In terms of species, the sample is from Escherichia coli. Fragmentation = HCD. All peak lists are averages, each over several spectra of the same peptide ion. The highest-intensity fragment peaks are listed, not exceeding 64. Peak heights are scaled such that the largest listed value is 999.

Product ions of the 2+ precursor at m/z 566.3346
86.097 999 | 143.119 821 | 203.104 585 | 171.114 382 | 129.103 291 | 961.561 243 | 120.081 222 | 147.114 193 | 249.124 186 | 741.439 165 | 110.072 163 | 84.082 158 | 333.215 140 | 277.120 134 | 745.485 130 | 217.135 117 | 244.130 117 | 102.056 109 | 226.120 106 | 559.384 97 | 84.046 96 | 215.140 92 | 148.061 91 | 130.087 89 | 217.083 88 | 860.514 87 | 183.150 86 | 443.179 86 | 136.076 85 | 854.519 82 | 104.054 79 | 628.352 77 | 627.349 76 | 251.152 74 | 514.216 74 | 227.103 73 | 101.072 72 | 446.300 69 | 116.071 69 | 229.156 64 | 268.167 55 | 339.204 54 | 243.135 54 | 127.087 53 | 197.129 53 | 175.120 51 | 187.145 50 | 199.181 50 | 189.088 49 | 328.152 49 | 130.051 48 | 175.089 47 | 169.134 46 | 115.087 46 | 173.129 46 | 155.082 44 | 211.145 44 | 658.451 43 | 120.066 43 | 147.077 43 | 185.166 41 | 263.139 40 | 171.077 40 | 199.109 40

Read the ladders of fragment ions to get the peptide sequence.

Precursor m/z = 566.3346, charge = 2+, neutral mass = 1130.655 Da.

y fragments, read from the C-terminus, starting with one water and one proton (19.018):
y1 147.114: +128.096 = K
y3 333.215: +186.101 = maybe S + V; order not shown
y4 446.300: +113.085 = L/I
y5 559.384: +113.084 = L/I
y6 658.451: +99.067 = V
y7 745.485: +87.034 = S
y8 860.514: +115.029 = D
y9 961.561: +101.047 = T
How far from the last y ion to MH+? 170.10 = maybe A + V, or G + L/I; order not shown

What the steps support is <170.10>TDSVLL<186.101>K; they leave the rest open. Leu and Ile weigh the same, so both are written L.

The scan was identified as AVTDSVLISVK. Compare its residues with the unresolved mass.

AV weighs 170.106, for the gap of 170.10.
SV weighs 186.100, for the gap of 186.101.
Calculated mass 1130.655 Da; observed 1130.655 Da.

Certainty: 99%
Ion assignments: 147.114 [y1], 333.215 [y3], 446.300 [y4], 559.384 [y5], 658.451 [y6], 745.485 [y7], 860.514 [y8], 961.561 [y9], 171.114 [b2], 129.103 [y1-H2O], 130.087 [y1-NH3], 229.156 [y2-NH3], 143.119 [a2], 189.088 [internal TD-CO], 217.083 [internal TD], 84.082 [immonium K-NH3], 86.097 [immonium L/I]